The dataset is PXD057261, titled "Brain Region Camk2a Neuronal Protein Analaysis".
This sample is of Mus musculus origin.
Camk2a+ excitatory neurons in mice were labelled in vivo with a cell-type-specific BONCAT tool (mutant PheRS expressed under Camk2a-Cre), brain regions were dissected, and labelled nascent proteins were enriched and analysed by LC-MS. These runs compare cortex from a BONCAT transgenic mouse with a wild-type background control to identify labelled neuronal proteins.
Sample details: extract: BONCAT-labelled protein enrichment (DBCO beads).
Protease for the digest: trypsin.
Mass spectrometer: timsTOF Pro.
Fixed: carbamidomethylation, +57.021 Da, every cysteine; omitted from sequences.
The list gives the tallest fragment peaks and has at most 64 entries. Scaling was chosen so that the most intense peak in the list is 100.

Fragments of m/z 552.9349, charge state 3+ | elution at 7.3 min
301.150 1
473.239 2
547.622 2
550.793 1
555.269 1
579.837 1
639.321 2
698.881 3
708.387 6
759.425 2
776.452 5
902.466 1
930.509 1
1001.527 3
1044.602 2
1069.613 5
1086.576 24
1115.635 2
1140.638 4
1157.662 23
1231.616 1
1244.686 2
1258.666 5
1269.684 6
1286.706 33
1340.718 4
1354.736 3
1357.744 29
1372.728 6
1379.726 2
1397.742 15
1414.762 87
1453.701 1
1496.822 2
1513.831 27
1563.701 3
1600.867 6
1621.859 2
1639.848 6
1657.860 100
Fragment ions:
* 902.466 = y7
Ranking:
* RQPEEDEEELARR: 60%
Precursor neutral mass: 1655.783 Da
Likely co-fragmented peptide: GSVGAEAPGRPPGPRPR, charge 3, m/z 553.30; its peaks: b4 301.150, y7 776.452, y11 1157.662, y12 1286.706, y13 1357.744, y14 1414.762, y15 1513.831, y16 1600.867